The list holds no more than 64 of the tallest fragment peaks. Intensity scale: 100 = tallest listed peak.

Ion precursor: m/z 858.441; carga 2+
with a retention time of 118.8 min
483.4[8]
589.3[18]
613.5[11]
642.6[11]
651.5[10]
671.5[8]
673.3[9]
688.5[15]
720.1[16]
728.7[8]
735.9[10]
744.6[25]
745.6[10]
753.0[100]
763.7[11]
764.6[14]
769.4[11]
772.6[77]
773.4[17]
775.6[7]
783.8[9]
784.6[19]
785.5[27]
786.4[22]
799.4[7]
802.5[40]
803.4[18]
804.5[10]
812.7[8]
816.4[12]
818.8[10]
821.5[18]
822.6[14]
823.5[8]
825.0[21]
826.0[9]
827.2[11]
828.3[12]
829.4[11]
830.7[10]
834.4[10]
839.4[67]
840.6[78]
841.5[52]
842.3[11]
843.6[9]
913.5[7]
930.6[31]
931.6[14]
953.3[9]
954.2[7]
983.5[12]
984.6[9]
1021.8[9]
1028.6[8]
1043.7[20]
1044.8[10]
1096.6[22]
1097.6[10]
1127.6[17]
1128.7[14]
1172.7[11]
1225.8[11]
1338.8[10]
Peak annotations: 589.3 [y5], 688.5 [y6], 802.5 [y7], 930.6 [y8], 1043.7 [y9], 1172.7 [y10], 651.5 [y11²⁺], 772.6 [y13²⁺], 673.3 [b6], 1028.6 [b9], 1127.6 [b10], 913.5 [y8-NH3], 803.4 [y7 isotope], 931.6 [y8 isotope], 1044.8 [y9 isotope], 1128.7 [b10 isotope]
What it could be:
  GDLEEELKNVTNNLK (prob. 99%)
Elemental formula: C72H122N20O28 | Calculated mass: 1714.8737 Da | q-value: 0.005 | Protein match: Tropomyosin alpha-4 chain (TPM4, P67936) | Organism: Homo sapiens | Stretches of unproven order: G1-D2, L3-E4, T11-K15

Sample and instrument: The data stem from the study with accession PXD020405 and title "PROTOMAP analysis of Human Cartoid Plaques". Organism(s): Homo sapiens. The study compares the proteome of ruptured (ulcerated) regions of human carotid atherosclerotic plaques with stable plaque tissue from the same specimens, using the PROTOMAP approach. Sample conditions: material: carotid atherosclerotic plaque tissue; clinical group: carotid atherosclerosis; method: SDS-PAGE in-gel tryptic digest, label-free LC-MS/MS; fraction: gel band 14. The proteins underwent trypsin digestion. Precursors were fragmented using CID. Low-resolution MS/MS; allow 0.5 m/z on fragment masses.